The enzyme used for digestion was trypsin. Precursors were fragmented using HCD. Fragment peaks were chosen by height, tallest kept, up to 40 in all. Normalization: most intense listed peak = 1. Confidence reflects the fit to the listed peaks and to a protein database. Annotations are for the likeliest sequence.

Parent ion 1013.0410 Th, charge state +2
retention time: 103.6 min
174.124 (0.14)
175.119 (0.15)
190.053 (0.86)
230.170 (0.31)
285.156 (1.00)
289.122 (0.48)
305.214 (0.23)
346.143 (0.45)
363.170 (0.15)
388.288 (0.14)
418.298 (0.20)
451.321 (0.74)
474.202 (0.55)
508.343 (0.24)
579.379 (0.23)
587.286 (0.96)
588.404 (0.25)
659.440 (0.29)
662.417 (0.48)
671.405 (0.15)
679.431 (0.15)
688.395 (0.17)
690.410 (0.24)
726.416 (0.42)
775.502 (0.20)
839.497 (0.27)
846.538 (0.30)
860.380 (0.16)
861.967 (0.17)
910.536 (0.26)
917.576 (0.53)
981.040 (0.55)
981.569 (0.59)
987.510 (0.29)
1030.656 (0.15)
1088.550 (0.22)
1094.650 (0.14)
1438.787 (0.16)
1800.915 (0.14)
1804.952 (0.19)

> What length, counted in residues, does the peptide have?
The peptide has 16 residues.

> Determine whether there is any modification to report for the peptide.
Yes, modified as follows: acetylation on the N-terminus, oxidation on M1, oxidation on M14 and a TMTpro tag on K16.

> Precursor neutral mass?
Multiplying (m/z − 1.00728) by 2 gives a neutral mass of 2024.067 Da.

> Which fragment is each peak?
VGQ internal at 285.156 | b5 at 587.286 | b1 at 190.053 | y1 at 451.321 | y6 at 981.569 | prec-CH4SO++ at 981.040 | b4 at 474.202 | y6-CH4SO at 917.576 | y3-CH4SO at 662.417 | b2 at 289.122 | b3 at 346.143 | y3 at 726.416 | y5-CH4SO at 846.538 | y4 at 839.497 | y5 at 910.536 | whole tag at 305.214 | y2 at 579.379 | y4-CH4SO at 775.502 | b8 at 860.380 | y11 at 1438.787 | y7-CH4SO at 1030.656 | y7 at 1094.650

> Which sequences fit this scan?
(+42.01)-M(+15.99)VGQLSEGAIAAIM(+15.99)QK(+304.21) - 99%

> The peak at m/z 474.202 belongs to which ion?
Identity of m/z 474.202: b4 - the first 4 residues (MVGQ), charge 1+.